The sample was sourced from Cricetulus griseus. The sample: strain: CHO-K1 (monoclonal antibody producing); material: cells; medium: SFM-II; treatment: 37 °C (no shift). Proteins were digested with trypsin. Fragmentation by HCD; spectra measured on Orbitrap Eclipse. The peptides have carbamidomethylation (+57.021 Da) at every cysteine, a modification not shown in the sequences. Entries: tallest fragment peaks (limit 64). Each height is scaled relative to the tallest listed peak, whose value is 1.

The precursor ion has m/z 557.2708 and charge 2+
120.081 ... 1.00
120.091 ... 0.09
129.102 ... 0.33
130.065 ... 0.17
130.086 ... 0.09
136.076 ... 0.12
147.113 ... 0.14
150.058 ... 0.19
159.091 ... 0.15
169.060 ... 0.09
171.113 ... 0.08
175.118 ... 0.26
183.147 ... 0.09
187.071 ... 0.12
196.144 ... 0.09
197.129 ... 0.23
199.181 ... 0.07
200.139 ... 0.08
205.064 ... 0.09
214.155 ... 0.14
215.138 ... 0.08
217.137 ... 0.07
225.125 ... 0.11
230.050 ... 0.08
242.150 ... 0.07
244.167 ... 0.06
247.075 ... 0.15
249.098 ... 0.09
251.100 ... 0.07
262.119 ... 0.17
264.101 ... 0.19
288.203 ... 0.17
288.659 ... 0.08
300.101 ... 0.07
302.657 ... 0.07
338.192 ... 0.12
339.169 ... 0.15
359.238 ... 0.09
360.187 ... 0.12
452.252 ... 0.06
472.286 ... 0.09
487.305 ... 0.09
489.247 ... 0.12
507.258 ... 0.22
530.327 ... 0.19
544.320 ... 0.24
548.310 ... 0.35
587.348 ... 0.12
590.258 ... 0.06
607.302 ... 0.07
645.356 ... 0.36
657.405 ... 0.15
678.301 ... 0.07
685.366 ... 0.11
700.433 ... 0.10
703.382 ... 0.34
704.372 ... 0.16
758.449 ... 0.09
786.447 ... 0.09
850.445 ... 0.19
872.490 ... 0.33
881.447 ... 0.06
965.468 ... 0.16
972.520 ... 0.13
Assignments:
F immonium	120.08
y1	150.06
y2-NH3	247.08
y2	264.10
b6^2	302.66
b4	360.19
b5-H2O	489.25
b5	507.26
y5-NH3	590.26
b7-H2O	685.37
b7	703.38
b8	850.45
Peptide candidates:
1. SGSKFPVFNM: 0.99
PTMs: none; Theoretical neutral mass: 1112.5325 Da; Intensity explained: 29%; Cleavages seen: 6 of 9; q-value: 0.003; From protein: Coatomer subunit alpha (Copa, G3H7Y0); Protein's organism: Cricetulus griseus; Specificity: one end was not made by the enzyme; Residues whose order the peaks leave open: S1-K4